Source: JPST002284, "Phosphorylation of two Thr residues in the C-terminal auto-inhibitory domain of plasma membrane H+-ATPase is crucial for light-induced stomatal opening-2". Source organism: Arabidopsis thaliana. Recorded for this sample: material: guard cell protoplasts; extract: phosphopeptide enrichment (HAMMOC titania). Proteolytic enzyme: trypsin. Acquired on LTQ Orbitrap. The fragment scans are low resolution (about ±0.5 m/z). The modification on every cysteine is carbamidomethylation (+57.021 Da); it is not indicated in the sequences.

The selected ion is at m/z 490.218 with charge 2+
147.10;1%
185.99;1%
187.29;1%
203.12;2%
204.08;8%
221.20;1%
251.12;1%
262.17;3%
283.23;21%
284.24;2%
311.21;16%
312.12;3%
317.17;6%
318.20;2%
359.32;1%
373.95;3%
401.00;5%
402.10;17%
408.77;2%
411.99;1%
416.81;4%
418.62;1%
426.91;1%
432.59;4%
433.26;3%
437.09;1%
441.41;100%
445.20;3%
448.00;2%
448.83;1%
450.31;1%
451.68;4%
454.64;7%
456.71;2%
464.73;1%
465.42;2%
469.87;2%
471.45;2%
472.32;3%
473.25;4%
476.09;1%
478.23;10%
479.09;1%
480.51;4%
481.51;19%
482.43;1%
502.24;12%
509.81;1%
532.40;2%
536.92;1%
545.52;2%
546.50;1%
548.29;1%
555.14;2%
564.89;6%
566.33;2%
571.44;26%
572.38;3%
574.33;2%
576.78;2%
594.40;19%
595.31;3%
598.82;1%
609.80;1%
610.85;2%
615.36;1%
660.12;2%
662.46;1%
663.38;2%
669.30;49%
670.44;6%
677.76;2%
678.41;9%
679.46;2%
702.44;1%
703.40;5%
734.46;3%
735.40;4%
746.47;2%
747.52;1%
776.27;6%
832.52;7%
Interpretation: FYS[Phospho]GQLGK - 0.99
Theoretical neutral mass: 978.4212 Da; Matched intensity: 65%; Bonds covered: 6 of 7; Residues the ladder does not order: G7-K8
What each peak is:
204.08,y_2
283.23,a_2
311.21,b_2
317.17,y_3
416.81,y_7^2+
441.41,parent-H3PO4^2+
445.20,y_4
478.23,b_3
479.09,b_3 iso1
481.51,parent-H2O^2+
502.24,y_5
571.44,y_6-H3PO4
572.38,y_6-H3PO4 iso1
669.30,y_6
670.44,y_6 iso1
678.41,b_6-H3PO4
679.46,b_6-H3PO4 iso1
734.46,y_7-H3PO4
735.40,b_7-H3PO4
776.27,b_6